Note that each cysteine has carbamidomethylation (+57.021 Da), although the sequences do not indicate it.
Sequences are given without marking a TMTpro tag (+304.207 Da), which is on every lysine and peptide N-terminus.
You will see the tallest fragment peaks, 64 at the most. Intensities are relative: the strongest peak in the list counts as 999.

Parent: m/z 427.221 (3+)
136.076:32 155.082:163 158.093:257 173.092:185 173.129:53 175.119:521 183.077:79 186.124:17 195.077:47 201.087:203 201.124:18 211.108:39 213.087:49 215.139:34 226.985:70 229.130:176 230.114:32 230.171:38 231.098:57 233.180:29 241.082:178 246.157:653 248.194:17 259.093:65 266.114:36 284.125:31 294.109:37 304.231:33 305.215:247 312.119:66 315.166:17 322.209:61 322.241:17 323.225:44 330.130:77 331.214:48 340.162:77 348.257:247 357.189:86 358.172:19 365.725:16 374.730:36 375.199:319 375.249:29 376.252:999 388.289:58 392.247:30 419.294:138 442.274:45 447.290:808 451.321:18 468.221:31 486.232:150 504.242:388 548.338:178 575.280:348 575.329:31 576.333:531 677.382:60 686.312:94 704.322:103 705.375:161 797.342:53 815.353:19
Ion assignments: 158.093 is y1-NH3 | 173.092 is AE-CO internal | 175.119 is y1 | 183.077 is AE-H2O internal | 201.087 is AE internal | 229.130 is y2-NH3 | 231.098 is EE-CO internal | 241.082 is EE-H2O internal | 246.157 is y2 | 259.093 is EE internal | 305.215 is intact tag | 312.119 is AEE-H2O internal | 330.130 is AEE internal | 348.257 is a1 | 357.189 is y3-H2O | 358.172 is y3-NH3 | 375.199 is y3 | 376.252 is b1 | 419.294 is a2 | 447.290 is b2 | 486.232 is y4-H2O | 504.242 is y4 | 548.338 is a3 | 575.280 is y5 | 576.333 is b3 | 677.382 is a4 | 686.312 is y6-H2O | 704.322 is y6 | 705.375 is b4 | 815.353 is y7-H2O
Best hit: AAEEAEEAR [99%]
Calculated mass: 1278.6376 Da
Matched intensity: 84%
Cleavages seen: 8 of 8
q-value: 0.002
Measured neutral mass: 1278.641 Da
Order taken from the database: none

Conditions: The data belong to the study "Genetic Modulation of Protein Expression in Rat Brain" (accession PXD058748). Source organism: Rattus norvegicus. Conditions of this sample: material: whole brain. Protein digestion was performed with trypsin. Measured on Orbitrap Fusion (HCD).